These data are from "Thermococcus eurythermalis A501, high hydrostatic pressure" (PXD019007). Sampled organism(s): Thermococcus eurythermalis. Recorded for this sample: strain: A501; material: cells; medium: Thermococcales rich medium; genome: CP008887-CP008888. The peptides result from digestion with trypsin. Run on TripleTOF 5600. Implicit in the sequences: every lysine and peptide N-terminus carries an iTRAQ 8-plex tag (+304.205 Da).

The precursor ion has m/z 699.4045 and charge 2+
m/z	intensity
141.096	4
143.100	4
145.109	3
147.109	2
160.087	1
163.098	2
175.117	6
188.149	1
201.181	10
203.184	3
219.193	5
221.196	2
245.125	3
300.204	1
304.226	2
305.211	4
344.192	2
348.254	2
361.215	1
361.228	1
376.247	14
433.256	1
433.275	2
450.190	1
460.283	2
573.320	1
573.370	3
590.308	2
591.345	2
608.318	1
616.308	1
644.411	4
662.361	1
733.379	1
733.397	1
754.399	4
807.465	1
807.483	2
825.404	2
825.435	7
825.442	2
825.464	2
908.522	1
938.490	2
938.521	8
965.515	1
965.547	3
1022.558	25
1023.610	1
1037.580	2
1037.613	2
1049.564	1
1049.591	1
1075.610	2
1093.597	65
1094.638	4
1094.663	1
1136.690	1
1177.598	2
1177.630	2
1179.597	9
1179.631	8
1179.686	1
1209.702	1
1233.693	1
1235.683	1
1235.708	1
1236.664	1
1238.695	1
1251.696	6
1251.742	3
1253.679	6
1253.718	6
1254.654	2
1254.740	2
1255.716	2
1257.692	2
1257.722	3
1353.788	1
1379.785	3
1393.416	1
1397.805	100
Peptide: AGGTYALVVSR [very strong, 99%]
Modifications: only the fixed ones
Chemical formula: C55[13C]7H104N17[15N]O18
Calculated mass: 1396.7981 Da
Bond coverage: 9 of 10
Source protein: Large ribosomal subunit protein uL2 (rpl2p, A0A097QTF8)
Protein positions: 124-134
Protein's organism: Thermococcus eurythermalis
Fragment annotation: y(1) = 175.12, y(3) = 361.22, y(4) = 460.28, y(5) = 573.37, y(6) = 644.41, y(7) = 807.47, y(8) = 908.52, y(9) = 965.55, y(10) = 1022.56, b(1) = 376.25, b(2) = 433.28, b(4) = 591.35, b(5) = 754.40, b(6) = 825.44, b(7) = 938.52, b(8) = 1037.58, y(2)-NH3 = 245.13, y(3)-NH3 = 344.19, b(4)-H2O = 573.32, a(1) = 348.25, prec = 1397.81, intact tag = 305.21